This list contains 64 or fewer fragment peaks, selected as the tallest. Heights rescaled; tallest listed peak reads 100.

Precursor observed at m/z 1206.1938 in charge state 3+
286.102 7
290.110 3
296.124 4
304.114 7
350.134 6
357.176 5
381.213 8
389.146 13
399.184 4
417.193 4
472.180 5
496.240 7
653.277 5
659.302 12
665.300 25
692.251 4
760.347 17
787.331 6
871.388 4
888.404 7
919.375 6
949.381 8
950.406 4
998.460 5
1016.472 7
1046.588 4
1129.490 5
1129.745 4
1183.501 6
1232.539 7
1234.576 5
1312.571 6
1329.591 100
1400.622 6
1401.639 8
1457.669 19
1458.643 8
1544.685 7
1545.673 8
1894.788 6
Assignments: y11 at 1329.59, y11++ at 665.30, y13 at 1457.67, y6 at 760.35, int(IC[Carbamidomethyl]D) at 389.15, y5 at 659.30, y3 at 381.21, y14 at 1544.69, y10 at 1232.54, y8 at 1016.47, y7 at 888.40, b3 at 304.11, y4 at 496.24, b3-H2O at 286.10, y11-NH3 at 1312.57, y12 at 1400.62, int(YGE) at 350.13, b7-H2O at 787.33, b9 at 919.38, y8-H2O at 998.46, int(NEL) at 357.18, y7-NH3 at 871.39, b6 at 692.25, b4-H2O at 399.18, b4 at 417.19
Peptide: SDTIC[Carbamidomethyl]DLGGVNELANYGEYSGAPSEQQTYDYAK isolated at M+1
Confidence: probable
PTMs: carbamidomethylation on C5 | Theoretical neutral mass: 3614.5631 Da | Source protein: ATP-citrate synthase (ACLY, P53396) | Organism: Homo sapiens | Measured neutral mass: 3615.560 Da (M+1 peak)

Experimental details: The biological source of the sample is Homo sapiens. Sample conditions: clinical group: rheumatoid arthritis; material: CD14+ monocytes; treatment: tocilizumab; time: 4 months; method: LC-MS/MS Q Exactive. Spectra were acquired by HCD fragmentation.